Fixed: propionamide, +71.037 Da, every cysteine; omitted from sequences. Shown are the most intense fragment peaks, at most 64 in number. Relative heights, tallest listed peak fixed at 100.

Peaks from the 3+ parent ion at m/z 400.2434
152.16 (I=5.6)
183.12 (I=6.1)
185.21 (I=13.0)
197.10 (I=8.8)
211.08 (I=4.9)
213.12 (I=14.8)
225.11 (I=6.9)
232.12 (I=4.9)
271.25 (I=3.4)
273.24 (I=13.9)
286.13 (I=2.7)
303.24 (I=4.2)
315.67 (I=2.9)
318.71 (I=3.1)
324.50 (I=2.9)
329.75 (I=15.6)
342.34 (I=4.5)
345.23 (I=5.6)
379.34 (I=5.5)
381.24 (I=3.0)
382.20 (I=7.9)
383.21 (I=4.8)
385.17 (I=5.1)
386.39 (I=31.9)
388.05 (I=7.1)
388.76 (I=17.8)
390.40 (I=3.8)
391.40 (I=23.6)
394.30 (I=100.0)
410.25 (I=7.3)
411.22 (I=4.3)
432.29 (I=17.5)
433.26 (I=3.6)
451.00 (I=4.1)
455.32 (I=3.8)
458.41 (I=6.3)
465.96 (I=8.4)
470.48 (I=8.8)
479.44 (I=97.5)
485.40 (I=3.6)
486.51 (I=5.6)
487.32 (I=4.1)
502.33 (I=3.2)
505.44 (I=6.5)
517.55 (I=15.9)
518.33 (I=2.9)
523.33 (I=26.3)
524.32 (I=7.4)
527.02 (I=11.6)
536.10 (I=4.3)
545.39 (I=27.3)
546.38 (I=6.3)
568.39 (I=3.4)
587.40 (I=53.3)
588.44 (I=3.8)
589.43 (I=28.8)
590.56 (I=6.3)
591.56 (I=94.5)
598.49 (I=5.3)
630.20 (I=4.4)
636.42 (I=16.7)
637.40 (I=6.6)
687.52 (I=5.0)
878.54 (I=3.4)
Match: QLGELLIERK (99%)
Modifications: none | Formula: C53H95N15O16 | Error: +0.2 ppm | Intensity explained: 48% | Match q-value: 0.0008 | Neutral mass: 1197.708 Da | Order not fixed by the main ion series: Q1-L2, R9-K10
Peak annotations:
303.24	y(2)
432.29	y(3)
545.39	y(4)
273.24	y(4)++
329.75	y(5)++
386.39	y(6)++
451.00	y(7)++
479.44	y(8)++
470.48	y(8)-H2O++
225.11	b(2)-NH3
410.25	b(4)-H2O
523.33	b(5)-H2O
636.42	b(6)-H2O
527.02	b(9)++ or y(9)-H2O++
394.30	precursor-H2O+++
433.26	y(3) isotope
524.32	b(5)-H2O isotope
546.38	y(4) isotope

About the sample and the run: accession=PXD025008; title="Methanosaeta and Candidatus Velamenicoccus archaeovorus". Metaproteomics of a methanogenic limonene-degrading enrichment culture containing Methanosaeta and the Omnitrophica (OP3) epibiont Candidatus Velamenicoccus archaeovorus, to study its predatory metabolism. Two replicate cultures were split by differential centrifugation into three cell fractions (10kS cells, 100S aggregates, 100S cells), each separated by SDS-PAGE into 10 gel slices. Peptides were produced with trypsin as the protease. Mass spectrometer: LTQ Orbitrap Velos. Fragmentation method: CID. Expect fragment mass errors of up to 0.5 m/z.